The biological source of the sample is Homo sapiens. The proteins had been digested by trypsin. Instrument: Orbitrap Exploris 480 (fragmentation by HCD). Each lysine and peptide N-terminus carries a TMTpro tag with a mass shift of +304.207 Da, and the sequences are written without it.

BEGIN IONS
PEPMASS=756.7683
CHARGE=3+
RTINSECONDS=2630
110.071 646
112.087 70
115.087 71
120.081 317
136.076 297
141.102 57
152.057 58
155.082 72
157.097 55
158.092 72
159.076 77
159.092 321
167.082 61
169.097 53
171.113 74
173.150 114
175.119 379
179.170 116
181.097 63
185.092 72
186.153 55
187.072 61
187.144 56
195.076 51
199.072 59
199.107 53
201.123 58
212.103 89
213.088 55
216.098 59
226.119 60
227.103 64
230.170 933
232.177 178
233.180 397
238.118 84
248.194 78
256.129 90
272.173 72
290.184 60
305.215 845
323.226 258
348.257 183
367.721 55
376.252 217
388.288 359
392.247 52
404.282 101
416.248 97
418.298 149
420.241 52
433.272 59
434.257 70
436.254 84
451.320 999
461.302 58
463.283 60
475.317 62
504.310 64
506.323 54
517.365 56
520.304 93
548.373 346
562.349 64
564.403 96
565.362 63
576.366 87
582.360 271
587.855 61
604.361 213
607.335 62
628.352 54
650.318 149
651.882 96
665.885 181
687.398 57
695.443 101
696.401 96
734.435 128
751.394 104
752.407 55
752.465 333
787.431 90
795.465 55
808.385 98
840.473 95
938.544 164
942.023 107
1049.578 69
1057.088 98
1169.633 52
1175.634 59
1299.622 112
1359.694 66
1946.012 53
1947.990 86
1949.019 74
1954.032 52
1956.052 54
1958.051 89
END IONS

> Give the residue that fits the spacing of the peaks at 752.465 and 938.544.
They sit 186.079 apart, and that matches tryptophan (W) (residue mass 186.079).

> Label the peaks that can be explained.
136.076	imm(Y)
159.092	imm(W)
305.215	cleaved tag
348.257	a1
376.252	b1
433.272	b2
451.320	y1
520.304	b3
582.360	y2
607.335	b4
665.885	b7^2+
695.443	y3
752.465	y4
787.431	b9^2+
938.544	y5
1049.578	y6-17

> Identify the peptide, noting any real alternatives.
AGSSKYQWGIMK
Match confidence: 99%